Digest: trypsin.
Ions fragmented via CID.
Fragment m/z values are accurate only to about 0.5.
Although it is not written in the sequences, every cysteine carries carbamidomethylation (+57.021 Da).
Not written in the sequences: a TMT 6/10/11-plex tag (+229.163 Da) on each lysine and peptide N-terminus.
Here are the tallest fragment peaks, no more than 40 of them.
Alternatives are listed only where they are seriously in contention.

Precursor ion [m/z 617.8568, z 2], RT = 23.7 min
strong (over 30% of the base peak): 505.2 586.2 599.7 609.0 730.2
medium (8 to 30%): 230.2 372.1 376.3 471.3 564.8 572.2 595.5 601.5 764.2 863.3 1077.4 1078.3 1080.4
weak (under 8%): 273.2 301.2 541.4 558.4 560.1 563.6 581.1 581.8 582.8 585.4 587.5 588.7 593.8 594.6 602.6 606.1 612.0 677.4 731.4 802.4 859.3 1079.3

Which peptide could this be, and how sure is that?
AAVSGDEK
Reliability: 0.99

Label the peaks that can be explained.
ion	m/z
precursor-H2O++	609.0
y2	505.2
b6	730.2
y6	863.3
b3	471.3
b2	372.1
y5	764.2
y1	376.3
b4	558.4
y4	677.4
b6 iso1	731.4
b1	301.2
b7	859.3
a1	273.2

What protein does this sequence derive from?
Intraflagellar transport protein 140 homolog (IFT140, Q96RY7, Homo sapiens), residues 172 to 179; number of other genes with the same peptide: 1.

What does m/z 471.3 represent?
It is b3 at m/z 471.3: the first 3 residues (AAV), charge 1+.

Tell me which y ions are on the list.
y1, y2, y4, y5 and y6.

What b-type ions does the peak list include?
b1, b2, b3, b4, b6 and b7.